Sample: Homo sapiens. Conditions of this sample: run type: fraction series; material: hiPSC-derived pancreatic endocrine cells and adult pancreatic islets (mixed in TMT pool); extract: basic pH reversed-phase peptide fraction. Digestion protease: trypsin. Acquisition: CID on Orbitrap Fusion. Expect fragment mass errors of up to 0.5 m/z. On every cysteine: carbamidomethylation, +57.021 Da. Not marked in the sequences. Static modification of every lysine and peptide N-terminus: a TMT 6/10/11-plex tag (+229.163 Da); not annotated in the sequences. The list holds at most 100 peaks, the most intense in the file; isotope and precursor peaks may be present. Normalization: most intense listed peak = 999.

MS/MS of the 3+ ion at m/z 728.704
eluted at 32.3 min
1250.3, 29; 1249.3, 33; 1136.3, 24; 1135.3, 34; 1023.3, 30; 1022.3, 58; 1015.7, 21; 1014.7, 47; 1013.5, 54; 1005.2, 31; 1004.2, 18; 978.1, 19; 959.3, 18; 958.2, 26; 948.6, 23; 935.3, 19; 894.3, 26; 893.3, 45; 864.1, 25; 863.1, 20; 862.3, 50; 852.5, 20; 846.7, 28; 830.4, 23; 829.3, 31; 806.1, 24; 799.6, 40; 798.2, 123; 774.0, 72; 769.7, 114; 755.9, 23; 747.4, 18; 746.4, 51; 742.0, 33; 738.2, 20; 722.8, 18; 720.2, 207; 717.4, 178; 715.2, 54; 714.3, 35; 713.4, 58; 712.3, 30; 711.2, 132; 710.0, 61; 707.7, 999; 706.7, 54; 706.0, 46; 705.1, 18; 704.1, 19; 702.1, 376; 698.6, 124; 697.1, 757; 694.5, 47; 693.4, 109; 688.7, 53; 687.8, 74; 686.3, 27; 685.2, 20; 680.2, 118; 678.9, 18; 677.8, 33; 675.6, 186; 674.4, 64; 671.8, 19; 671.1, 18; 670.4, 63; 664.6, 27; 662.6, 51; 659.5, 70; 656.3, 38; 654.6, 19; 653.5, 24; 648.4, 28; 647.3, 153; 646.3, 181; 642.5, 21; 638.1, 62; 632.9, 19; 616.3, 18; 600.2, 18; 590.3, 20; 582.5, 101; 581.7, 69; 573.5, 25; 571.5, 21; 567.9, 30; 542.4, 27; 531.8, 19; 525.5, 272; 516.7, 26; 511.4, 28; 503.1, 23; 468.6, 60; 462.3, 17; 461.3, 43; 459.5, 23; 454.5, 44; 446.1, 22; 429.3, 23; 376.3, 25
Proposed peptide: AQLQQHNLEM(ox)VGEGTRQ
Confidence in the match: high, 99%
PTMs: oxidation on M10
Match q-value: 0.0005
Protein: Upstream stimulatory factor 2 (USF2, Q15853)
Protein's organism: Homo sapiens
Order taken from the database: A1-Q2, Q5-N7, L8-E9, G14-R16
Fragment ions: b2 (429.3); y4 (461.3); y4 isotope (462.3); b7++ (525.5); b3 (542.4); y5 (590.3); b9++ (646.3); b4 (670.4); b16+++ (680.2); b10-H2O++ or b10-NH3++ (711.2); b10++ (720.2); y7 (746.4); y7 isotope (747.4); b11++ (769.7); b12++ or b5 (798.2); y8 (893.3); y8 isotope (894.3)